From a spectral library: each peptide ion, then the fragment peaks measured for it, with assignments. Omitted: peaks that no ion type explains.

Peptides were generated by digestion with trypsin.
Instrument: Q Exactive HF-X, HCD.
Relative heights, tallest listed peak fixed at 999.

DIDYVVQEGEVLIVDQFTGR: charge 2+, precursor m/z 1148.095
[201.126, 250] (a2),
[229.121, 261] (b2),
[344.149, 999] (b3),
[378.171, 297] (internal DYV),
[479.218, 304] (a4),
[507.215, 815] (b4),
[606.284, 712] (b5),
[608.323, 455] (y5),
[667.374, 247] (y12^2+),
[705.354, 261] (b6),
[723.350, 547] (y6),
[822.421, 682] (y7),
[935.505, 526] (y8),
[1048.592, 584] (y9),
[1333.729, 649] (y12),
[1462.771, 314] (y13),
[1590.834, 296] (y14),
[1689.902, 292] (y15)
Confidence: 0.99